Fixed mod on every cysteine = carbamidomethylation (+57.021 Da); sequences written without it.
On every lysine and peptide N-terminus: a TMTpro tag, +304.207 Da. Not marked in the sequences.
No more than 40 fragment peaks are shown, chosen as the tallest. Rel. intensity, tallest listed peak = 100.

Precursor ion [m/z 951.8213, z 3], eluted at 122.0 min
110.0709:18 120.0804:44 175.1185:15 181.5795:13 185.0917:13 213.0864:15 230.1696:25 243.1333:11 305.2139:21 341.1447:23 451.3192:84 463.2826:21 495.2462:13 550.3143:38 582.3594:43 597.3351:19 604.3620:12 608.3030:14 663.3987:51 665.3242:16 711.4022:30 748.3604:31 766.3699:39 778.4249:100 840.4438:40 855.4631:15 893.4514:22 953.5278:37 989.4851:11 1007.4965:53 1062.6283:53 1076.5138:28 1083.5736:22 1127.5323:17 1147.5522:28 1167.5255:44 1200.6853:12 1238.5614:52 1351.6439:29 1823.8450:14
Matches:
- SASLDN(deam)GGCALTTFSILEEMK 99%
Formula: C110[13C]14H203N25[15N]4O42S2
Monoisotopic mass: 2852.4433 Da
Explained intensity: 62%
Protein: Sterol O-acyltransferase 1 (Soat1, Q61263)
Position in protein: 74-94
Species: Mus musculus
Measured neutral mass: 2852.442 Da
Order not shown by the fragments: S1-A2, T12-I16
Fragment annotation: y1 +K 451.3192 | y2 +M 582.3594 | y3 +E 711.4022 | y4 +E 840.4438 | y5 +L 953.5278 | b2 +SA 463.2826 | b3 +S 550.3143 | b4 +L 663.3987 | b5 +D 778.4249 | b6 +N(deam) 893.4514 | b8 +GG 1007.4965 | b9 +C 1167.5255 | b10 +A 1238.5614 | b11 +L 1351.6439 | b8-H2O 989.4851 | internal-LE 243.1333 | Imm-F 120.0804 | tag ion 305.2139

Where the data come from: Species of origin: Mus musculus. The sample: material: chondrocytes; extract: total protein (unenriched); fraction: 03. Protein digestion was performed with trypsin. Mass spectrometer: Orbitrap Fusion Lumos.